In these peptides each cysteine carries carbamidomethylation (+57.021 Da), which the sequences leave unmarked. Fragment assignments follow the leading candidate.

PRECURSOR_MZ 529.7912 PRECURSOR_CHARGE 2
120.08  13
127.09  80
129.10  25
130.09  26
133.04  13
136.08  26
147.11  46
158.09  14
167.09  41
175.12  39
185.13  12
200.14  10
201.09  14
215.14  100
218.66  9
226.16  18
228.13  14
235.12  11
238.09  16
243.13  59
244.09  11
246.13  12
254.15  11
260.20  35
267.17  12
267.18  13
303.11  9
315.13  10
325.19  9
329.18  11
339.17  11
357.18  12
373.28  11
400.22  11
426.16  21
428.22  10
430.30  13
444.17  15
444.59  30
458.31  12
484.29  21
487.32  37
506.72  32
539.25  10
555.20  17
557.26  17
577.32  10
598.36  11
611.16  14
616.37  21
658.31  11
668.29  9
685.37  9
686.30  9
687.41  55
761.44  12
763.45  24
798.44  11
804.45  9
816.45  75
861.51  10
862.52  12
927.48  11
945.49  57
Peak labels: {"147.11": "y1+ +K", "260.20": "y2+ +I", "373.28": "y3+ +L", "430.30": "y4+ +G", "487.32": "y5+ +G", "616.37": "y6+ +E", "687.41": "y7+ +A", "816.45": "y8+ +E", "945.49": "y9+ +Q(+0.98)", "243.13": "b2+ +IQ(+0.98)", "686.30": "b7+", "129.10": "y1-H2O+", "130.09": "y1-NH3+", "598.36": "y6-H2O+", "798.44": "y8-H2O+", "927.48": "y9-H2O+", "668.29": "b7-H2O+", "215.14": "a2+", "658.31": "a7+", "201.09": "int. EA", "228.13": "int. GGL", "244.09": "int. EGG", "315.13": "int. AEGG", "357.18": "int. EGGL"}
Candidate sequences: {"IQ(+0.98)EAEGGLIK": "confident, 99%"}
Theoretical neutral mass: 1057.5655 Da
Error: +2.2 ppm
Explained intensity: 50%
Cleavages seen: 9 of 9
Protein match: Titin (TTN, Q8WZ42)
Protein positions: 4276-4285
Measured neutral mass: 1057.568 Da
Order not shown by the fragments: none

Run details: Source organism: Homo sapiens. Sample details: clinical group: histologically normal; time: adult; material: heart; extract: basic reversed-phase peptide fractionation; method: basic reversed-phase fractionation, LTQ Orbitrap Elite; fraction: 07. Proteins were cut into peptides with trypsin. Which fragmentation method? HCD.